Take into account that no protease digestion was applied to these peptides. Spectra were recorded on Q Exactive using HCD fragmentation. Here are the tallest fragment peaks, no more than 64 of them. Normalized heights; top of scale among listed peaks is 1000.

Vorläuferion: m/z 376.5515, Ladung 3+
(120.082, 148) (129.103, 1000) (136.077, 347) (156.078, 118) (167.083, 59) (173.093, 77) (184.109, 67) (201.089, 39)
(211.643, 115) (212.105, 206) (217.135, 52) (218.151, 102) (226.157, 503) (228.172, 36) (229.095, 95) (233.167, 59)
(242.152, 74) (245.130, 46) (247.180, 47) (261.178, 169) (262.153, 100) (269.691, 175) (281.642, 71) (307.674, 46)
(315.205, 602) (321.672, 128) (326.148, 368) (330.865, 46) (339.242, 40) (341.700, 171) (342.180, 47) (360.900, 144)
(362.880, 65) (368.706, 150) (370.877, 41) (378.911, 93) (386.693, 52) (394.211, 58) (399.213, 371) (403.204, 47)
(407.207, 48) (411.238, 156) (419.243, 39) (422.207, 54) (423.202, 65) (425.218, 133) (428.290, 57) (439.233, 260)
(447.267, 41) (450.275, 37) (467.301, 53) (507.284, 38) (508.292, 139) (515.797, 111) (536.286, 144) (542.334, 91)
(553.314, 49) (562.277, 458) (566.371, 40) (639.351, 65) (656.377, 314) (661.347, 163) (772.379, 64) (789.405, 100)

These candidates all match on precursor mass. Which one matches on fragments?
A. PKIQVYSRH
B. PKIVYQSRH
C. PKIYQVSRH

Option A, PKIQVYSRH.

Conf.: 99%
Fragment matches: y1 (156.078), y3 (399.213), y4 (562.277), y4^2 (281.642), y5 (661.347), y6 (789.405), y8^2 (515.797), b2 (226.157), b3 (339.242), b4 (467.301), b5 (566.371), y6-17 (772.379), y6-17^2 (386.693), y8-17^2 (507.284), b4-17 (450.275), precursor-17^3 (370.877), int. YSR (407.207), imm(Y) (136.077)